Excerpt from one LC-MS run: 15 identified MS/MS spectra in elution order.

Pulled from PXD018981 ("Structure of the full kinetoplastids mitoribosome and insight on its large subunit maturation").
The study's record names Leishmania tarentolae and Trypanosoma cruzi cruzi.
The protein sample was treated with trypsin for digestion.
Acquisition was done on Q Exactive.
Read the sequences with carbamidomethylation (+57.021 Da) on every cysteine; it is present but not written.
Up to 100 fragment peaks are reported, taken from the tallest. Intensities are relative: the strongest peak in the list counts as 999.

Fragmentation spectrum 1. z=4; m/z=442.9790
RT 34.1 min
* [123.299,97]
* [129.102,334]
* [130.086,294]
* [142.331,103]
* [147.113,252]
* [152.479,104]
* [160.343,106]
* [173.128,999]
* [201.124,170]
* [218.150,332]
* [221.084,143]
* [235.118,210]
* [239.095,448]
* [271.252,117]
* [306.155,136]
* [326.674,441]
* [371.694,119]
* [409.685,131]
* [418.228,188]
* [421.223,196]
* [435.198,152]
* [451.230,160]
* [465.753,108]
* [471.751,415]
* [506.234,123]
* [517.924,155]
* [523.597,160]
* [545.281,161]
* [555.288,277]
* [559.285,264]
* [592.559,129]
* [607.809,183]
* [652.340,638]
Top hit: SLKRGQCGMVPHAEAK 90%
Peak assignments: 147.113 y(1); 218.150 y(2); 418.228 y(4); 555.288 y(5); 652.340 y(6); 326.674 y(6)++; 523.597 y(14)+++; 421.223 y(15)++++; 201.124 b(2); 559.285 b(10)++; 607.809 b(11)++; 451.230 b(12)+++; 517.924 b(14)+++; 129.102 y(1)-H2O; 130.086 y(1)-NH3; 173.128 a(2); 235.118 internal-PH; 306.155 internal-PHA; 435.198 internal-PHAE; 506.234 internal-PHAEA

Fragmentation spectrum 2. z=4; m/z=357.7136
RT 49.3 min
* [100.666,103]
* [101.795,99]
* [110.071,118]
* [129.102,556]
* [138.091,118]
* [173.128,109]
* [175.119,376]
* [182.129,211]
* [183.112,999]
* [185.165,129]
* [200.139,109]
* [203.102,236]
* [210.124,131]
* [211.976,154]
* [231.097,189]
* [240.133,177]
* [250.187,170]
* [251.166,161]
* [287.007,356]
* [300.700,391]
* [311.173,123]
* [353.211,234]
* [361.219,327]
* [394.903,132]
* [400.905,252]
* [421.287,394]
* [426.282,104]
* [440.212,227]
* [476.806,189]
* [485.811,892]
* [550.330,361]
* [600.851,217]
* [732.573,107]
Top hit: QVTEEKLVAVRR 99%
Peak assignments: 175.119 y(1); 251.166 y(4)++; 300.700 y(5)++; 421.287 y(7)++; 485.811 y(8)++; 550.330 y(9)++; 600.851 y(10)++; 400.905 y(10)+++; 476.806 y(8)-H2O++; 210.124 b(2)-H2O; 311.173 b(3)-H2O; 440.212 b(4)-H2O; 200.139 a(2); 353.211 parent-H2O++++; 203.102 internal-TE-CO; 231.097 internal-TE; 426.282 internal-VAVR

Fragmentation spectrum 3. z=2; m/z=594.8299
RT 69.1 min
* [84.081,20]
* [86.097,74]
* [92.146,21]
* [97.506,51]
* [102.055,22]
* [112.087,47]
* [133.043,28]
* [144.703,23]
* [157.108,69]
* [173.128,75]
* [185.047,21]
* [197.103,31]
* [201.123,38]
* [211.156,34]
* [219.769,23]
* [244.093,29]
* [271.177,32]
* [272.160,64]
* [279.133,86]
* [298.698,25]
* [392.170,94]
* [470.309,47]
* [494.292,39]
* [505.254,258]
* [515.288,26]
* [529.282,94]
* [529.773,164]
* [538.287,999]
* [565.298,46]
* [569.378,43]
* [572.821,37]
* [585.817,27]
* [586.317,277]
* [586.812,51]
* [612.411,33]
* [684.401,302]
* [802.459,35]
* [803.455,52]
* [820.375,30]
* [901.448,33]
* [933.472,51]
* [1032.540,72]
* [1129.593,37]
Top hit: RVTIVDCGRL 99%
Peak assignments: 505.254 y(4); 933.472 y(8); 1032.540 y(9); 470.309 b(4); 569.378 b(5); 684.401 b(6); 901.448 b(8); 529.282 b(9)++; 271.177 y(2)-NH3; 585.817 parent-H2O++; 586.317 parent-NH3++; 86.097 Imm-L/I; 112.087 Imm-R-NH3; 133.043 Imm-C(cam)

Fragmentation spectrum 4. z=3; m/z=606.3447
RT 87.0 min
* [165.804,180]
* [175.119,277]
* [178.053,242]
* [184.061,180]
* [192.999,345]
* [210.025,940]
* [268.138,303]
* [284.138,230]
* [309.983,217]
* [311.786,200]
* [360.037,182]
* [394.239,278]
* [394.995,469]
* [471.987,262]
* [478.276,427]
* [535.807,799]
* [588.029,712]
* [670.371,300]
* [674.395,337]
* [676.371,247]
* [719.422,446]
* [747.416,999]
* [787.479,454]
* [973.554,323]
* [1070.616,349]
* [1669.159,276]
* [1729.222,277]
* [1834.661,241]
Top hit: [Gln->pyro-Glu]-QRPLPTAPWLQDKKR 99%
Peak assignments: 175.119 y(1); 674.395 y(5); 787.479 y(6); 394.239 y(6)++; 973.554 y(7); 1070.616 y(8); 535.807 y(8)++; 670.371 y(11)++; 268.138 b(2); 478.276 b(4); 676.371 b(6); 747.416 b(7); 719.422 a(7); 284.138 internal-PW

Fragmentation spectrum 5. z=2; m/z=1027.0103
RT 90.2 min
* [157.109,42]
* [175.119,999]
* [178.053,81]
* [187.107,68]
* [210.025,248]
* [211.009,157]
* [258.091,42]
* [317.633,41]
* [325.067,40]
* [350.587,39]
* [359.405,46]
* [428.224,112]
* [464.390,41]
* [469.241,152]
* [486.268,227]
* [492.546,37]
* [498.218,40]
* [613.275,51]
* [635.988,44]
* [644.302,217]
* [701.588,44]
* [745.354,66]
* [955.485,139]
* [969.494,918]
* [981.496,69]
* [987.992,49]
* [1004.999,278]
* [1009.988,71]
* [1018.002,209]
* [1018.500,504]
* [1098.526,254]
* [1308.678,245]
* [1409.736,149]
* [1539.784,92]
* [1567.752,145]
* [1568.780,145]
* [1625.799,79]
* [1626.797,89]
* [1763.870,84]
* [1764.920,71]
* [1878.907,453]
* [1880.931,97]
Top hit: DVGRSETPLPCAGNIPVDR 90%
Peak assignments: 175.119 y(1); 486.268 y(4); 1098.526 y(10); 1308.678 y(12); 1409.736 y(13); 1625.799 y(15); 969.494 y(18)++; 428.224 b(4); 644.302 b(6); 745.354 b(7); 955.485 b(9); 1567.752 b(15); 1763.870 b(17); 1878.907 b(18); 157.109 y(1)-H2O; 469.241 y(4)-NH3; 187.107 a(2); 1018.002 parent-H2O++; 1018.500 parent-NH3++; 258.091 internal-PC; 613.275 internal-PCAGNI; 1626.797 y(15) isotope

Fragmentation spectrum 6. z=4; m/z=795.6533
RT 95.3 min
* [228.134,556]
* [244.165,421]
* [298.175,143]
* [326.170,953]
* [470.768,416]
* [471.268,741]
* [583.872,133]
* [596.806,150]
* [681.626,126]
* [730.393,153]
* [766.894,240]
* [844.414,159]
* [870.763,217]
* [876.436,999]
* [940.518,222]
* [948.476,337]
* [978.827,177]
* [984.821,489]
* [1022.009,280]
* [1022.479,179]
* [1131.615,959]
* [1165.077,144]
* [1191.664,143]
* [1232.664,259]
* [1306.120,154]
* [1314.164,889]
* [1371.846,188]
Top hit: NIPDLPSNASKFPHEYHTPTSRFPTTPK 90%
Peak assignments: 244.165 y(2); 1131.615 y(10); 1232.664 y(11); 766.894 y(13)++; 948.476 y(16)++; 1022.009 y(17)++; 1165.077 y(20)++; 1314.164 y(23)++; 876.436 y(23)+++; 984.821 y(26)+++; 228.134 b(2); 298.175 internal-LPS; 326.170 internal-IPD

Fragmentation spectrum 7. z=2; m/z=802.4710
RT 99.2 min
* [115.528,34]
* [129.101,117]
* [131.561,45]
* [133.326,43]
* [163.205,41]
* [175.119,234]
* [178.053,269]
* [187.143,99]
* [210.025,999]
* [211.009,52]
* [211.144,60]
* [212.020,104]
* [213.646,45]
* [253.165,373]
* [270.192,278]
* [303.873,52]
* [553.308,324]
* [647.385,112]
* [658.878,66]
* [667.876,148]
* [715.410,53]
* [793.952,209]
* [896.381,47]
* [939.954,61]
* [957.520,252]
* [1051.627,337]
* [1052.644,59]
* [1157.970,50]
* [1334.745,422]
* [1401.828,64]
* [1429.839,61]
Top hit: LRPADYKIPYVLR 90%
Peak assignments: 175.119 y(1); 647.385 y(5); 1051.627 y(8); 1334.745 y(11); 667.876 y(11)++; 270.192 b(2); 553.308 b(5); 715.410 b(12)++; 253.165 b(2)-NH3; 793.952 parent-NH3++; 211.144 internal-IP

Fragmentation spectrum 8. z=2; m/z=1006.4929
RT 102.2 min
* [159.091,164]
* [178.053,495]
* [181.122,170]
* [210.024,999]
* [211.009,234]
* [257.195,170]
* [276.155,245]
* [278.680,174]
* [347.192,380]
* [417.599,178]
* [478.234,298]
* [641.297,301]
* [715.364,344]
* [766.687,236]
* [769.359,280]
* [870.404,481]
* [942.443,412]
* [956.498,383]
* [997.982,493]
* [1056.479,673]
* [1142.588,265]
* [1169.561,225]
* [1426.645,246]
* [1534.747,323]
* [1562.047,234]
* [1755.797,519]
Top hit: KKEEAEQLWTQYMAEK 99%
Peak assignments: 276.155 y(2); 347.192 y(3); 478.234 y(4); 641.297 y(5); 769.359 y(6); 870.404 y(7); 1056.479 y(8); 1169.561 y(9); 1426.645 y(11); 1755.797 y(14); 942.443 y(15)++; 257.195 b(2); 715.364 b(6); 956.498 b(8); 1142.588 b(9); 1534.747 b(12); 997.982 parent-NH3++; 159.091 Imm-W

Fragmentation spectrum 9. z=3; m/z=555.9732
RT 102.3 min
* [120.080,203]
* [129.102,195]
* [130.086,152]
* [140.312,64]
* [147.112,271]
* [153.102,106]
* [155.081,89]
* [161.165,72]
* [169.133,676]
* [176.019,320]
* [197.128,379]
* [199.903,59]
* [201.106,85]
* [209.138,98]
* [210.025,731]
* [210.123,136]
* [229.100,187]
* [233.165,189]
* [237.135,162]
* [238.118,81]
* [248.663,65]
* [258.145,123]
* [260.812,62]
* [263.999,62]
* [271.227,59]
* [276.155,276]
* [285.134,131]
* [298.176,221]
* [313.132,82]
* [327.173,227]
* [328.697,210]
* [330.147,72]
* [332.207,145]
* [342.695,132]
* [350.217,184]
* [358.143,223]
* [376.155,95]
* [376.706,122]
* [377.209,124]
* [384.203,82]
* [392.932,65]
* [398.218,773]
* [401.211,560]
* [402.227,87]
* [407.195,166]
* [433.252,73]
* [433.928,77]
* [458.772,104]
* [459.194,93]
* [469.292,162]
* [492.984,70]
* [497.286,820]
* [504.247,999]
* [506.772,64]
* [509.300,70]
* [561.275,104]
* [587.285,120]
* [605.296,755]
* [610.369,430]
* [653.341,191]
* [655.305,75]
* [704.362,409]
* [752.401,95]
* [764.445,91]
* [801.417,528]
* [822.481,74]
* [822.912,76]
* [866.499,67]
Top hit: LFHVIPGTPVTPMEK 99%
Peak assignments: 147.112 y(1); 276.155 y(2); 407.195 y(3); 504.247 y(4); 605.296 y(5); 704.362 y(6); 801.417 y(7); 401.211 y(7)++; 398.218 b(3); 497.286 b(4); 610.369 b(5); 764.445 b(7); 433.252 b(8)++; 129.102 y(1)-H2O; 130.086 y(1)-NH3; 258.145 y(2)-H2O; 587.285 y(5)-H2O; 233.165 a(2); 469.292 a(4); 155.081 internal-PG; 169.133 internal-PV-CO; 197.128 internal-PV; 201.106 internal-PM-CO; 209.138 internal-HV-CO; 229.100 internal-PM; 237.135 internal-HV; 285.134 internal-FH; 298.176 internal-TPV; 330.147 internal-TPM; 350.217 internal-HVI; 358.143 internal-PME; 384.203 internal-FHV; 120.080 Imm-F

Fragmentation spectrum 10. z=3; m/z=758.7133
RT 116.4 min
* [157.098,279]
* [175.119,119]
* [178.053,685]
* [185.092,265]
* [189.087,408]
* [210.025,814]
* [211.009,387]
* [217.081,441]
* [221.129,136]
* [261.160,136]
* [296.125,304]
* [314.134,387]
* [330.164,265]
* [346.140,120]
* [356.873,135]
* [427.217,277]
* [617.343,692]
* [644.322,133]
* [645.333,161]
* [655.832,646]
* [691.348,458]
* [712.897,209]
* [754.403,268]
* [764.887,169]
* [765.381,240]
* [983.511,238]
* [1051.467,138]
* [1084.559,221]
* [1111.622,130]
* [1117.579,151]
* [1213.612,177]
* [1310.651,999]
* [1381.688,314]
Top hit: GVYPSELFAPETTQHPIMTR 99%
Peak assignments: 175.119 y(1); 617.343 y(5); 754.403 y(6); 983.511 y(8); 1084.559 y(9); 1213.612 y(10); 1310.651 y(11); 655.832 y(11)++; 1381.688 y(12); 691.348 y(12)++; 764.887 y(13)++; 157.098 b(2); 185.092 internal-PS; 189.087 internal-SE-CO; 217.081 internal-SE; 261.160 internal-LF; 296.125 internal-PSE-H2O; 314.134 internal-PSE; 330.164 internal-SEL; 427.217 internal-PSEL

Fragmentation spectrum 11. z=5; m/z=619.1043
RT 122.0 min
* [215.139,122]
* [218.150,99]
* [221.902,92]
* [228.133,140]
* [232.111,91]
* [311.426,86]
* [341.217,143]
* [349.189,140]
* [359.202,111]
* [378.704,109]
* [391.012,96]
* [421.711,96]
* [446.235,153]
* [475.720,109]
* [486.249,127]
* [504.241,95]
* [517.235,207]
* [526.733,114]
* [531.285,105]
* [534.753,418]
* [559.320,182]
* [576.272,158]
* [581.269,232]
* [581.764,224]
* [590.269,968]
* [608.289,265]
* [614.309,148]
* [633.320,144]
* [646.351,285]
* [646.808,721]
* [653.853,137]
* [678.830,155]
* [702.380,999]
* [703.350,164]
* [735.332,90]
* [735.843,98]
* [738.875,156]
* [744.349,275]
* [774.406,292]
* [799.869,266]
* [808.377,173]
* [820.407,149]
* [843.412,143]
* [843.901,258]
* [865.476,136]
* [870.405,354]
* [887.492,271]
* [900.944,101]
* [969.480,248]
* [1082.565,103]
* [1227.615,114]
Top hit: GREQHPMNTQLLAQMEGAQKDLEHMAK 99%
Peak assignments: 218.150 y(2); 349.189 y(3); 486.249 y(4); 843.412 y(7); 1227.615 y(11); 614.309 y(11)++; 678.830 y(12)++; 744.349 y(13)++; 808.377 y(14)++; 843.901 y(15)++; 608.289 b(5); 475.720 b(8)++; 590.269 b(10)++; 646.808 b(11)++; 703.350 b(12)++; 738.875 b(13)++; 735.843 y(13)-NH3++; 799.869 y(14)-NH3++; 517.235 b(9)-H2O++; 581.269 b(10)-H2O++; 581.764 b(10)-NH3++

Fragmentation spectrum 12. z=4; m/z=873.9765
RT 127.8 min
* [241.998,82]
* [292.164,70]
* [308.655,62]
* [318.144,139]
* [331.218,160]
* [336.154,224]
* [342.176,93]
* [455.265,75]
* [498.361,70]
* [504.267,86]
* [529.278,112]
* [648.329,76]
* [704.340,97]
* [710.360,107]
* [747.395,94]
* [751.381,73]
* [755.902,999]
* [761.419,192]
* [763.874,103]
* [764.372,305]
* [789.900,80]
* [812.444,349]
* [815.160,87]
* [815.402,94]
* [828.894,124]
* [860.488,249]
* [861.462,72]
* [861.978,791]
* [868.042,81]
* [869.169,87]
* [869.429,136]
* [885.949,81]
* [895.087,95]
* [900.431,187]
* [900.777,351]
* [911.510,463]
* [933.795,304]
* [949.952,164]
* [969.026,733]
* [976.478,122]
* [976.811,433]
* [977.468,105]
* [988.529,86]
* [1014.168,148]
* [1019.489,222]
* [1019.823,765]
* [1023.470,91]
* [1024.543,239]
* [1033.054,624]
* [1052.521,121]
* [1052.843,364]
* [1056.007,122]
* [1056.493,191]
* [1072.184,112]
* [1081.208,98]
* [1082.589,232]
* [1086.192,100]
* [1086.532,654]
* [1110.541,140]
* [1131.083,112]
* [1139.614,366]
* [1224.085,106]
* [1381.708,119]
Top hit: YKNEIIVQNINVQDVVIPASETRPEQVLQR 90%
Peak assignments: 755.902 y(13)++; 504.267 y(13)+++; 812.444 y(14)++; 861.978 y(15)++; 911.510 y(16)++; 969.026 y(17)++; 1033.054 y(18)++; 1082.589 y(19)++; 1139.614 y(20)++; 292.164 b(2); 648.329 b(5); 761.419 b(6); 860.488 b(7); 747.395 y(13)-NH3++; 1024.543 y(18)-NH3++; 342.176 internal-VQN

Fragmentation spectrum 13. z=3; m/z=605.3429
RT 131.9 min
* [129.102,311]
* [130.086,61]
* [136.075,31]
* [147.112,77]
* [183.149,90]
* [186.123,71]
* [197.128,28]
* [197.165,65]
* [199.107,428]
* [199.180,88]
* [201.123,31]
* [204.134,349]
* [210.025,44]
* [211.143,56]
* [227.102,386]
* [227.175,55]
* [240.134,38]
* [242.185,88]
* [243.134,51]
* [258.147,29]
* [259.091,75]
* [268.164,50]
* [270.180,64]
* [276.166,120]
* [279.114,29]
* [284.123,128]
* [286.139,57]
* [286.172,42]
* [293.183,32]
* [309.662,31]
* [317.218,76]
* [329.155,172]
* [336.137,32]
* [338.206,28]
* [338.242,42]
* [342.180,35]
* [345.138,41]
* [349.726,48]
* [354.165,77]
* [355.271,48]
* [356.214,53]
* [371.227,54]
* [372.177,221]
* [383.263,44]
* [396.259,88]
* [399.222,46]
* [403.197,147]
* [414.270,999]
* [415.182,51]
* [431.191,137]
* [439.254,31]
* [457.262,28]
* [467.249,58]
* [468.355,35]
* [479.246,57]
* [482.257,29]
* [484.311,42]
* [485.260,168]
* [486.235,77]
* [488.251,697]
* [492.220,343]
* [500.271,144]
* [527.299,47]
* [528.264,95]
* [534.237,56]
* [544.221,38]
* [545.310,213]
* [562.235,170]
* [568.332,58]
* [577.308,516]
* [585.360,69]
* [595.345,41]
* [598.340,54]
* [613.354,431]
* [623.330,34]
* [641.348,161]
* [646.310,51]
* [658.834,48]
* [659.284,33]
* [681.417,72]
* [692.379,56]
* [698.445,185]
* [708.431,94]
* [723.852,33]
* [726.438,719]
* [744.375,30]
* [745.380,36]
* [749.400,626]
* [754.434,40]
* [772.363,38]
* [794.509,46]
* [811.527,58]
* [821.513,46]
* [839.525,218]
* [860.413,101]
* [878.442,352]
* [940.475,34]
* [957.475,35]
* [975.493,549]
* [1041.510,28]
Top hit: IKEELLIPEGFMPLGK 99%
Peak assignments: 147.112 y(1); 204.134 y(2); 317.218 y(3); 414.270 y(4); 545.310 y(5); 692.379 y(6); 749.400 y(7); 878.442 y(8); 975.493 y(9); 488.251 y(9)++; 242.185 b(2); 371.227 b(3); 500.271 b(4); 613.354 b(5); 726.438 b(6); 839.525 b(7); 129.102 y(1)-H2O; 130.086 y(1)-NH3; 186.123 y(2)-H2O; 396.259 y(4)-H2O; 957.475 y(9)-H2O; 479.246 y(9)-H2O++; 482.257 b(4)-H2O; 595.345 b(5)-H2O; 708.431 b(6)-H2O; 821.513 b(7)-H2O; 585.360 a(5); 698.445 a(6); 811.527 a(7); 183.149 internal-IP-CO; 199.107 internal-PE-CO; 199.180 internal-LL-CO; 211.143 internal-IP; 227.102 internal-PE; 227.175 internal-LL; 243.134 internal-EL; 259.091 internal-EE; 268.164 internal-PLG; 279.114 internal-FM; 284.123 internal-PEG; 336.137 internal-GFM; 338.206 internal-ELL-H2O; 354.165 internal-EEL-H2O; 356.214 internal-ELL; 372.177 internal-EEL; 431.191 internal-PEGF; 485.260 internal-EELL; 562.235 internal-PEGFM; 659.284 internal-PEGFMP

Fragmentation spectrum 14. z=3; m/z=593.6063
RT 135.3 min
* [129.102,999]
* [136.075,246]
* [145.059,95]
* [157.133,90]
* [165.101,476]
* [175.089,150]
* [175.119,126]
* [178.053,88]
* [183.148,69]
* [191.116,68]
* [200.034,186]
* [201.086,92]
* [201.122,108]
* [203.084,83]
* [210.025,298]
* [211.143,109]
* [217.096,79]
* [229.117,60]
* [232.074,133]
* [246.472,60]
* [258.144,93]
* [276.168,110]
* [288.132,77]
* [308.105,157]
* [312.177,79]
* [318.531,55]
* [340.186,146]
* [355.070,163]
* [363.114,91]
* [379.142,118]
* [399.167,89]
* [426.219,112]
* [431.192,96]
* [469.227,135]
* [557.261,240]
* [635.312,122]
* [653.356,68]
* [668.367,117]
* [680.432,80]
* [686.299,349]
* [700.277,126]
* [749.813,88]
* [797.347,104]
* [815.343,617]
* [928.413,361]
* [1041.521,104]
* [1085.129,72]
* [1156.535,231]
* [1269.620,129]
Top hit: FCAMLDLLEEMNHR 99%
Peak assignments: 175.119 y(1); 312.177 y(2); 426.219 y(3); 557.261 y(4); 686.299 y(5); 815.343 y(6); 1041.521 y(8); 1156.535 y(9); 1269.620 y(10); 635.312 y(10)++; 308.105 b(2); 379.142 b(3); 399.167 y(6)-H2O++; 363.114 internal-CAM; 431.192 internal-AMLD

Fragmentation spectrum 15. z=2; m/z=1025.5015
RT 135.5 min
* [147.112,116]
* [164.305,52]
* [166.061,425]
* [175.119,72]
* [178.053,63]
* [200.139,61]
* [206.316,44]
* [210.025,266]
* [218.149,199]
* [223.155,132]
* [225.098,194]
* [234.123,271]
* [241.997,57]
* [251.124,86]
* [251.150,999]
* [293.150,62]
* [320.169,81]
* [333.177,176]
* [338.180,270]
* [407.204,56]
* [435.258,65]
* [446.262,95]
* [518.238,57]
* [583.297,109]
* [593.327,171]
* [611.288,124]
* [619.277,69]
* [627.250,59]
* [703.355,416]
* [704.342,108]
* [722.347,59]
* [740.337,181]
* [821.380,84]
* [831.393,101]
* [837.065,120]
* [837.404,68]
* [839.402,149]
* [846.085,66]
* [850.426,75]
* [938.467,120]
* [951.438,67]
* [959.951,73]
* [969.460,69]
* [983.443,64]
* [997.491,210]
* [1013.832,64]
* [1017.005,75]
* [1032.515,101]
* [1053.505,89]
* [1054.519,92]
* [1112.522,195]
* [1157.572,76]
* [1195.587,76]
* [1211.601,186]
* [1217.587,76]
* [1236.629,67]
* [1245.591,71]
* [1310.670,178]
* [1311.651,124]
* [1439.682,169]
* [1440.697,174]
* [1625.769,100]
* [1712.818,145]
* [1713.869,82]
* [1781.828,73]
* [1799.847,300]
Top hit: IHSSWEVVDFQEFLDAK 99%
Peak assignments: 147.112 y(1); 218.149 y(2); 333.177 y(3); 446.262 y(4); 593.327 y(5); 850.426 y(7); 997.491 y(8); 1112.522 y(9); 1211.601 y(10); 1310.670 y(11); 1439.682 y(12); 1625.769 y(13); 1712.818 y(14); 1799.847 y(15); 251.150 b(2); 338.180 b(3); 611.288 b(5); 740.337 b(6); 839.402 b(7); 938.467 b(8); 1053.505 b(9); 200.139 y(2)-H2O; 1781.828 y(15)-H2O; 959.951 y(16)-H2O++; 320.169 b(3)-H2O; 407.204 b(4)-H2O; 821.380 b(7)-H2O; 518.238 b(9)-H2O++; 223.155 a(2); 583.297 a(5); 1017.005 parent-NH3++; 225.098 internal-HS; 1440.697 y(12) isotope